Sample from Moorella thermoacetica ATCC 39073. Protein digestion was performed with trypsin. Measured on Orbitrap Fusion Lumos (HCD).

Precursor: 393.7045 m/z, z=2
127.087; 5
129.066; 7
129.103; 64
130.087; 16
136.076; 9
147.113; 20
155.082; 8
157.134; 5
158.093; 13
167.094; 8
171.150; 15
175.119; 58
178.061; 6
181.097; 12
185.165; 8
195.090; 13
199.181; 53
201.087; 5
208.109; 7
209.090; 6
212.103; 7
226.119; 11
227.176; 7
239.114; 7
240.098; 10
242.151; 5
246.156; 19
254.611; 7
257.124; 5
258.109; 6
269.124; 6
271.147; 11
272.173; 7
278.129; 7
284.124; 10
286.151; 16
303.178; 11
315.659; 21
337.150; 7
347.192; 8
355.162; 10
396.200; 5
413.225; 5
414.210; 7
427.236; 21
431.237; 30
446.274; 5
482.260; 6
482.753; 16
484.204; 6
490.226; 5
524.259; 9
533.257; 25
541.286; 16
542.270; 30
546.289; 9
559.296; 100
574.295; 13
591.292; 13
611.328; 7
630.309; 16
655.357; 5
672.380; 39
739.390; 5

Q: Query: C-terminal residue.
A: Lysine, symbol K.

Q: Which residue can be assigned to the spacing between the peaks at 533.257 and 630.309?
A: The difference is 97.052, which corresponds to proline (P), residue mass 97.053.

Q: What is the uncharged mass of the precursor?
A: It is 785.394 Da, since (m/z − 1.00728) × 2 gives that value.

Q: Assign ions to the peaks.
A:
129.103,a2
533.257,y5
315.659,y6++
147.113,y1
630.309,y6
130.087,y1-NH3
347.192,y3

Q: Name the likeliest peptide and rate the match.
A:
#1 GVPGEAEK, confident, 98%

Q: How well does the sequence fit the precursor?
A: Calculation gives m/z 393.7032, hence an error of +3.2 ppm.

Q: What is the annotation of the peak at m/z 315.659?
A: m/z 315.659, ion y6++, the last 6 residues (PGEAEK), charge 2+.